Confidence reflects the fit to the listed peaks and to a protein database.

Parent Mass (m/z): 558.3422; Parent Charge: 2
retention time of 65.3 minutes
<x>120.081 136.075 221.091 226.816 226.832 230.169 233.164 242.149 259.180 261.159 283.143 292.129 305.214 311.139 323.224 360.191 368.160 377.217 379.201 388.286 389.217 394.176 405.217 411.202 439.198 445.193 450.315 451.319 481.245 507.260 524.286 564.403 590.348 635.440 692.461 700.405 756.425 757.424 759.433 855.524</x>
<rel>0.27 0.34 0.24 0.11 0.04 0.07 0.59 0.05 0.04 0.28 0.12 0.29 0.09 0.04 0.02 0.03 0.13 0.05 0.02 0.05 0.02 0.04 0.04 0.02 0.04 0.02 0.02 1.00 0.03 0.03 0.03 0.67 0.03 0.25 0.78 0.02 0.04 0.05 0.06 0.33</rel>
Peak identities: {"F immonium": 120.081, "Y immonium": 136.075, "int. YG": 221.091, "a2": 233.164, "int. GAL": 242.149, "b2": 261.159, "int. FY-CO": 283.143, "int. YGA": 292.129, "intact tag": 305.214, "int. FY": 311.139, "int. FYG": 368.160, "int. FYGA": 439.198, "y1": 451.319, "b4": 481.245, "y2": 564.403, "y3": 635.440, "y4": 692.461, "y5": 855.524}
Peptide matches:
1. LFYGALK[TMTpro], confident
Modifications: a TMTpro tag on K7; Molecular formula: C49[13C]7H87N9[15N]2O12; Theoretical neutral mass: 1114.6711 Da; Precursor mass error: -1.1 ppm; Backbone bonds with an ion: 5 of 6; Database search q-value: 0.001; Precursor neutral mass: 1114.670 Da; Residues whose order the peaks leave open: L1-F2

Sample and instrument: Digestion: trypsin. These spectra were measured on Orbitrap Fusion Lumos.